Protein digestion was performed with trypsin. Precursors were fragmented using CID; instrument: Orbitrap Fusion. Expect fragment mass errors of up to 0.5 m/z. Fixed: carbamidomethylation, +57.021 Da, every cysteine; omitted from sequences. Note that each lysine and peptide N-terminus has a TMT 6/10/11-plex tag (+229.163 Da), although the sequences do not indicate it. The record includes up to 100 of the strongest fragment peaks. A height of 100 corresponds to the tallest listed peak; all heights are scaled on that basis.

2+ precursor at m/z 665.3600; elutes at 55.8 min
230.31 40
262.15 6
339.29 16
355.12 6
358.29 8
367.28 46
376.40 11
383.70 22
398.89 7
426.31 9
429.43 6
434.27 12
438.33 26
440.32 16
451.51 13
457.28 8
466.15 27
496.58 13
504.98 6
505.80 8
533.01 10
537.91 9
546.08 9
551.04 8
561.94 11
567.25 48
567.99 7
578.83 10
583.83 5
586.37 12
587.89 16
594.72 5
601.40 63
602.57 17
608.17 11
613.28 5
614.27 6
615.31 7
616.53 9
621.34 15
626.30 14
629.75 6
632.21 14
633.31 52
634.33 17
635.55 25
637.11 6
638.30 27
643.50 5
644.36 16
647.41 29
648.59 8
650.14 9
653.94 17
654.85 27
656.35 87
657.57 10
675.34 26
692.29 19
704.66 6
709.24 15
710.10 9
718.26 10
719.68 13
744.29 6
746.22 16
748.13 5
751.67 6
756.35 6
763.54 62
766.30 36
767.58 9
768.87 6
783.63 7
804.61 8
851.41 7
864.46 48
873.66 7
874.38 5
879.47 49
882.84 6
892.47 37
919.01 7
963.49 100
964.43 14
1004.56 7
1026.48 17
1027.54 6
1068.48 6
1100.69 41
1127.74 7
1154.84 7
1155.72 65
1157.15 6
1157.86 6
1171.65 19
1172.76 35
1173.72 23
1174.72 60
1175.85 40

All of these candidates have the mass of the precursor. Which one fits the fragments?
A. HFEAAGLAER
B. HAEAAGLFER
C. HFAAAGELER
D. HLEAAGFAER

Answer: B

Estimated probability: 0.99
Peaks accounted for:
- 339.29: a1
- 367.28: b1
- 434.27: y3-NH3
- 438.33: b2
- 567.25: b3
- 621.34: y5
- 638.30: b4
- 656.35: prec-H2O^2+
- 675.34: y6-NH3
- 692.29: y6
- 709.24: b5
- 763.54: y7
- 766.30: b6
- 874.38: y8-H2O
- 879.47: b7
- 892.47: y8
- 963.49: y9
- 964.43: y9 iso1
- 1026.48: b8
- 1027.54: b8 iso1
- 1155.72: b9